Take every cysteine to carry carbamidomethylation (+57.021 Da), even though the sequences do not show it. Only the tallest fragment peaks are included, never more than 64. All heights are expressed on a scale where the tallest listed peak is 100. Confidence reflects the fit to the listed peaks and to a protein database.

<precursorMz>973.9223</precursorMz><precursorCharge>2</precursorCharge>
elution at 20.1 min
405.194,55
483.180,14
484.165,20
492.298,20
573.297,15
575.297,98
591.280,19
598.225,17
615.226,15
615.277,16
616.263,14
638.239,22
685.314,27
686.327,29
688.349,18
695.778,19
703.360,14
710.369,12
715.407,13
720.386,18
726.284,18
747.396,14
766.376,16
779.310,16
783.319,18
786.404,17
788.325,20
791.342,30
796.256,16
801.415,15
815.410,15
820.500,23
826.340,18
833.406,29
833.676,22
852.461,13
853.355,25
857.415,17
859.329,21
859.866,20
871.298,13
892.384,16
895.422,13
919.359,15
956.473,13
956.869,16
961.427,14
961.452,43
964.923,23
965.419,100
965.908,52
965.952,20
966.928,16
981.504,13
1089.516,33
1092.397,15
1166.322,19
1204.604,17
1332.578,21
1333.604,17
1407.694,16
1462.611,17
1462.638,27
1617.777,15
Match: ELENEENQEEQGLEEK
Match confidence: 0.90
Next best: none found
Modified residues: none | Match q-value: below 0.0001 | Source protein: Protein NOXP20 (FAM114A1, Q8IWE2) | Organism: Homo sapiens | Order not fixed by the main ion series: E1-E3, N4-E5, E6-N7, G12-L13, E14-K16
Annotated peaks:
  405.194 y3
  575.297 y5
  703.360 y6
  961.452 y8
  1089.516 y9
  1332.578 y11
  788.325 y13++
  686.327 y6-NH3
  598.225 b5-NH3
  726.284 b6-H2O
  964.923 p-H2O++
  965.419 p-NH3++

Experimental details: Derived from Homo sapiens. Sample conditions: material: esophagogastric junction tissue. Enzyme: trypsin. What were the spectra measured on? autoflex.